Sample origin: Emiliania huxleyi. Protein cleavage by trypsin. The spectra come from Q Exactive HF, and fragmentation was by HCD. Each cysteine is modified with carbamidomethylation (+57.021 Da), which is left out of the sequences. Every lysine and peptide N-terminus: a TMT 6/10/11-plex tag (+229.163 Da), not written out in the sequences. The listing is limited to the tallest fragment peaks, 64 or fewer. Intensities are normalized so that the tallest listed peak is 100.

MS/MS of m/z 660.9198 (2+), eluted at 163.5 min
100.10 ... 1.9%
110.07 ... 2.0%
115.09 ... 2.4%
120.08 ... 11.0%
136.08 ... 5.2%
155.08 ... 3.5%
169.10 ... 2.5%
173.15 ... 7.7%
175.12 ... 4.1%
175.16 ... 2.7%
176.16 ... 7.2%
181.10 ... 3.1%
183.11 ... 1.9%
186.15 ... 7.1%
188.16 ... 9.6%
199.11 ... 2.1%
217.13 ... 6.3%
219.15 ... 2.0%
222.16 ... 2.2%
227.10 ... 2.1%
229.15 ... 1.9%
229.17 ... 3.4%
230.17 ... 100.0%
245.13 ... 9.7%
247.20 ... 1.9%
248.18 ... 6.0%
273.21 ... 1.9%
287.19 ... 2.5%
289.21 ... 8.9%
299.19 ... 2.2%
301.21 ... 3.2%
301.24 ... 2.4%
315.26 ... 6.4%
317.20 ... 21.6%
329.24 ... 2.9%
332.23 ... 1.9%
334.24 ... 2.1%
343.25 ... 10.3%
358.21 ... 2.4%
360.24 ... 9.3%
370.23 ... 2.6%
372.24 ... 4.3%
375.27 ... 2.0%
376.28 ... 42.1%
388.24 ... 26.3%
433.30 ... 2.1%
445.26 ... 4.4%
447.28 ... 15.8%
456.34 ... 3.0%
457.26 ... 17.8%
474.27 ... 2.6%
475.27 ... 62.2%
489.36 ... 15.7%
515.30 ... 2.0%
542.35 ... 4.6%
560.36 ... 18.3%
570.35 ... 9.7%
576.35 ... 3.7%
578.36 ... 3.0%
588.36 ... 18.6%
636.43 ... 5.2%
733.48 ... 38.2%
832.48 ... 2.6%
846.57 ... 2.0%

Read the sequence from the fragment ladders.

The precursor m/z of 660.9198 at charge 2+ translates to a neutral mass of 1319.825 Da.

We read the y series from the C-terminus, starting from water plus a proton (19.018):
y1 376.28: +357.26 = K(+229.16)
y2 489.36: +113.08 = L/I
y3 636.43: +147.07 = F
y4 733.48: +97.05 = P
y5 846.57: +113.09 = L/I
Gap from the last y ion to MH+: 474.26 = tentatively M + N, after taking off the terminal +229.16, order unknown

Beginning at a proton (1.007), read the b ions from the N-terminus:
b1 317.20: +316.19 = S with the terminal +229.16
b2 388.24: +71.04 = A
b3 475.27: +87.03 = S
b4 588.36: +113.09 = L/I
b6 832.48: +244.12 = tentatively F + P, or L/I + M, order unknown
MH+ minus water minus the last b ion: 470.34 = tentatively K(+229.16) + L/I, order unknown

Spectrum assigned to SASIPFLK (calc. 1319.822 Da). The masses do not tell L from I, so that choice is not read from the ladders.

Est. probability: 99%
Annotated peaks: [(120.08, "immonium F"), (217.13, "int. PF-CO"), (230.17, "cleaved tag"), (245.13, "int. PF"), (289.21, "a1+"), (317.20, "b1+"), (358.21, "int. IPF"), (360.24, "a2+"), (370.23, "b2-H2O+"), (376.28, "y1+"), (388.24, "b2+"), (447.28, "a3+"), (457.26, "b3-H2O+"), (475.27, "b3+"), (489.36, "y2+"), (560.36, "a4+"), (570.35, "b4-H2O+"), (588.36, "b4+"), (636.43, "y3+"), (733.48, "y4+"), (832.48, "b6+"), (846.57, "y5+")]